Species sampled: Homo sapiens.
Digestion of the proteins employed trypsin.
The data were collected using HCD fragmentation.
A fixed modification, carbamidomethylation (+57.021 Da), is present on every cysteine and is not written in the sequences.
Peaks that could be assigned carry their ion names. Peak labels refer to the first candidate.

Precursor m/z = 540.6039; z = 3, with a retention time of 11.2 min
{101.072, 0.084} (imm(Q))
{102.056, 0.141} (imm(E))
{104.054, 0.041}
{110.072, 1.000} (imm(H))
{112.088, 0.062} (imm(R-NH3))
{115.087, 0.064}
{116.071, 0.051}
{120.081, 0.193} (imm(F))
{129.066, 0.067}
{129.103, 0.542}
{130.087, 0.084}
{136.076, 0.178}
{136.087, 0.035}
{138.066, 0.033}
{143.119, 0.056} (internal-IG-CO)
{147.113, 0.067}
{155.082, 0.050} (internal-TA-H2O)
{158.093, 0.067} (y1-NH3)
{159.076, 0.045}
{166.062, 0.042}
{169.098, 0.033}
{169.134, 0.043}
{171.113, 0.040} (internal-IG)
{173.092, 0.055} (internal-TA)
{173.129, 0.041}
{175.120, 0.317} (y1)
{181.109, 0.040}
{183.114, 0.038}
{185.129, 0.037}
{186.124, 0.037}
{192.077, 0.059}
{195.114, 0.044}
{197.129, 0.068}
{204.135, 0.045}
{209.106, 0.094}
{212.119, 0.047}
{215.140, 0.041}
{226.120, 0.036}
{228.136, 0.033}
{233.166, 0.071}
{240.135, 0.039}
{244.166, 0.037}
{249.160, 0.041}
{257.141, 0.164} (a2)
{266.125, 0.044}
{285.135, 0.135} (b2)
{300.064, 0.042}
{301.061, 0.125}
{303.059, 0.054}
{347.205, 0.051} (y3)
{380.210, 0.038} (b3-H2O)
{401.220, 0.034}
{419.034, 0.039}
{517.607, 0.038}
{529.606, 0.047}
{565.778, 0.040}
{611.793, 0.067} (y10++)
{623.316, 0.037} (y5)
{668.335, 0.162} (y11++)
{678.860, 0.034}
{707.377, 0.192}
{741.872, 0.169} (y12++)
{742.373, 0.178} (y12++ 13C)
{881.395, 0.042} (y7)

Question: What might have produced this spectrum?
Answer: HFIGQREEFETAR
Chance of being right: 99%
Not ruled out: none found

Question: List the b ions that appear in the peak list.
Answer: b2.

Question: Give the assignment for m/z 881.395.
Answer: m/z 881.395 is y7: the last 7 residues (EEFETAR), charge 1+.

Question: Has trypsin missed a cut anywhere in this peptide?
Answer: After R6; 1 in total.

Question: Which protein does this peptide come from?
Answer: Nesprin-1 (SYNE1, Q8NF91), residues 8105 to 8117.